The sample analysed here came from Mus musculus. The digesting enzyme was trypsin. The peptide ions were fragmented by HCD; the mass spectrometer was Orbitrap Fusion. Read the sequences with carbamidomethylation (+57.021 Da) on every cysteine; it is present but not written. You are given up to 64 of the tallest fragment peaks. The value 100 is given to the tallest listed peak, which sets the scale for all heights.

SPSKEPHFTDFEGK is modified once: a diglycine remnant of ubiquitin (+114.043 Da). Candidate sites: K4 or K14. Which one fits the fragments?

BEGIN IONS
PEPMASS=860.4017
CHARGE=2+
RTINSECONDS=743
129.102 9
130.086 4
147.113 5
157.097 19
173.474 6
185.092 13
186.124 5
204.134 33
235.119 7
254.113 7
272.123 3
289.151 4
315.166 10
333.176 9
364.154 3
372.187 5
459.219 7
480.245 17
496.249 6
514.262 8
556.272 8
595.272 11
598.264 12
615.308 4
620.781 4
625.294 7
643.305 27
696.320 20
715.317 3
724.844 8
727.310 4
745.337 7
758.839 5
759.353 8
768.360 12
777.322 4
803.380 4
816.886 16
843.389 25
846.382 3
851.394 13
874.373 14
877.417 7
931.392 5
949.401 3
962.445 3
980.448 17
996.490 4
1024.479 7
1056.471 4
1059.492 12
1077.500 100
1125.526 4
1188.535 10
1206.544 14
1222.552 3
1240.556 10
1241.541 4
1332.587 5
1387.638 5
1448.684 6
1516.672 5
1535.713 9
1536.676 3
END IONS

The modification must be on K4, not on K14, to fit y2 at 204.134, b5 at 643.305 and y9 at 1077.500. Site assignment: K4 (SPSK[GG]EPHFTDFEGK).

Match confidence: 0.99
Peak annotations: 129.102 [y1-H2O]; 130.086 [y1-NH3]; 147.113 [y1]; 157.097 [a2]; 185.092 [b2]; 186.124 [y2-H2O]; 204.134 [y2]; 235.119 [int(PH)]; 254.113 [b3-H2O]; 272.123 [b3]; 315.166 [y3-H2O]; 333.176 [y3]; 372.187 [int(K[GG]E)]; 459.219 [int(SK[GG]E)]; 480.245 [y4]; 496.249 [b4-H2O]; 514.262 [b4]; 556.272 [int(PSK[GG]E)]; 595.272 [y5]; 598.264 [int(PHFTD)]; 615.308 [a5]; 620.781 [b10^2]; 625.294 [b5-H2O]; 643.305 [b5]; 696.320 [y6]; 724.844 [y11^2]; 758.839 [b12^2]; 759.353 [y12-H2O^2]; 768.360 [y12^2]; 816.886 [y13^2]; 843.389 [y7]; 851.394 [parent-H2O^2]; 877.417 [b7]; 962.445 [y8-H2O]; 980.448 [y8]; 996.490 [a8]; 1024.479 [b8]; 1059.492 [y9-H2O]; 1077.500 [y9]; 1125.526 [b9]; 1188.535 [y10-H2O]; 1206.544 [y10]; 1222.552 [b10-H2O]; 1240.556 [b10]; 1387.638 [b11]; 1448.684 [y11]; 1516.672 [b12]; 1535.713 [y12]